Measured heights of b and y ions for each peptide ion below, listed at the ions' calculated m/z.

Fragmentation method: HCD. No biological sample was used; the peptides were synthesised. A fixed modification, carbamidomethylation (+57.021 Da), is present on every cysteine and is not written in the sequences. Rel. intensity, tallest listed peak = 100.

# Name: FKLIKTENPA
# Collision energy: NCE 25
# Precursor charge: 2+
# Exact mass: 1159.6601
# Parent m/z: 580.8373
[187.1077,60] [y2]
[276.1707,49] [b2]
[301.1506,6] [y3]
[389.2547,16] [b3]
[487.7871,4] [b8 2+]
[502.3388,15] [b4]
[507.3031,17] [y9 2+]
[531.2409,4] [y5]
[536.3135,16] [b9 2+]
[630.4337,5] [b5]
[659.3359,22] [y6]
[772.4199,33] [y7]
[860.5240,7] [b7]
[885.5040,100] [y8]
[974.5670,57] [b8]

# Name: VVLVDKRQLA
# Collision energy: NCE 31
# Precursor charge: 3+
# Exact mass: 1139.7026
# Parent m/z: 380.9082
[199.1441,21] [b2]
[203.1390,5] [y2]
[308.2005,19] [y5 2+]
[365.7140,18] [y6 2+]
[415.2481,45] [y7 2+]
[471.7902,100] [y8 2+]
[487.2987,15] [y4]
[521.3244,31] [y9 2+]
[615.3937,47] [y5]
[730.4206,93] [y6]
[829.4890,46] [y7]
[942.5731,3] [y8]

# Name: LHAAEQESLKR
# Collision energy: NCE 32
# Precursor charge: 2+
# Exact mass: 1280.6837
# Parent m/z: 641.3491
[175.1190,14] [y1]
[251.1503,87] [b2]
[322.1874,31] [b3]
[393.2245,10] [b4]
[516.2776,6] [y9 2+]
[584.8071,56] [y10 2+]
[632.3726,8] [y5]
[760.4312,7] [y6]
[889.4738,13] [y7]
[960.5109,36] [y8]
[1031.5480,100] [y9]

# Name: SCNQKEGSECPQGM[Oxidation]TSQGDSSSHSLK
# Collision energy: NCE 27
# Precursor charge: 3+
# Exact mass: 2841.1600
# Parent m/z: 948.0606
[147.1128,12] [y1]
[248.0699,22] [b2]
[260.1969,8] [y2]
[347.2289,10] [y3]
[362.1129,12] [b3]
[484.2878,8] [y4]
[490.1714,12] [b4]
[566.7651,8] [y11 2+]
[571.3198,10] [y5]
[590.7215,10] [b10 2+]
[617.2889,8] [y12 2+]
[618.2664,8] [b5]
[690.8066,8] [y13 2+]
[719.3174,22] [y14 2+]
[731.7879,12] [b13 2+]
[745.3839,30] [y7]
[747.3090,20] [b6]
[804.3305,15] [b7]
[831.8730,100] [y16 2+]
[860.4108,12] [y8]
[891.3625,12] [b8]
[911.8884,12] [y17 2+]
[917.4323,58] [y9]
[1020.4051,22] [b9]
[1045.4908,15] [y10]
[1048.4364,18] [y20 2+]
[1112.9576,10] [y21 2+]
[1132.5229,43] [y11]
[1177.0051,15] [y22 2+]
[1180.4358,50] [b10]
[1233.5706,40] [y12]
[1298.0559,10] [y24 2+]
[1405.5471,15] [b12]
[1437.6274,22] [y14]
[1662.7388,10] [y16]

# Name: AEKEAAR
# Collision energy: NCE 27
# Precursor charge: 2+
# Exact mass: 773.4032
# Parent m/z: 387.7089
[175.1190,19] [y1]
[201.0870,24] [b2]
[246.1561,6] [y2]
[287.6690,80] [y5 2+]
[317.1932,34] [y3]
[352.1903,19] [y6 2+]
[446.2358,98] [y4]
[458.2245,8] [b4]
[574.3307,100] [y5]
[703.3734,7] [y6]

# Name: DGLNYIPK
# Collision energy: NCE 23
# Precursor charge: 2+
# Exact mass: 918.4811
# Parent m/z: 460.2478
[147.1128,7] [y1]
[173.0557,10] [b2]
[244.1656,100] [y2]
[286.1397,12] [b3]
[357.2496,12] [y3]
[374.2236,9] [y6 2+]
[400.1827,6] [b4]
[520.3130,18] [y4]
[563.2460,14] [b5]
[634.3559,62] [y5]
[676.3301,7] [b6]
[747.4399,15] [y6]
[804.4614,4] [y7]

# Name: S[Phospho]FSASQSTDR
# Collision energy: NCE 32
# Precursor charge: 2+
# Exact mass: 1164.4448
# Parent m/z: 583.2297
[175.1190,22] [y1]
[290.1459,5] [y2]
[315.0740,12] [b2]
[391.1936,8] [y3]
[402.1061,6] [b3]
[426.1963,1] [y8 2+]
[478.2256,33] [y4]
[606.2842,27] [y5]
[693.3162,100] [y6]
[764.3533,48] [y7]
[851.3854,40] [y8]
[998.4537,1] [y9]

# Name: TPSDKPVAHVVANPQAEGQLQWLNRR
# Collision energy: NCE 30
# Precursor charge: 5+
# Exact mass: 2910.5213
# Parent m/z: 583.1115
[175.1190,3] [y1]
[199.1077,3] [b2]
[372.7168,1] [y5 2+]
[401.1667,3] [b4]
[436.7461,2] [y6 2+]
[439.5701,1] [b13 3+]
[457.5811,2] [y11 3+]
[467.2431,14] [b9 2+]
[471.9210,8] [b14 3+]
[493.2881,3] [y7 2+]
[516.7773,21] [b10 2+]
[529.2617,1] [b5]
[532.6182,22] [y13 3+]
[557.3174,3] [y8 2+]
[566.3115,14] [b11 2+]
[585.8282,32] [y9 2+]
[601.8300,21] [b12 2+]
[627.3344,2] [y16 3+]
[650.3495,36] [y10 2+]
[658.8515,47] [b13 2+]
[660.3572,4] [y17 3+]
[685.8680,100] [y11 2+]
[707.3779,2] [b14 2+]
[749.8973,13] [y12 2+]
[771.4072,1] [b15 2+]
[796.4199,2] [b8]
[798.4237,3] [y13 2+]
[855.4451,2] [y14 2+]
[933.4789,2] [b9]
[1032.5472,1] [b10]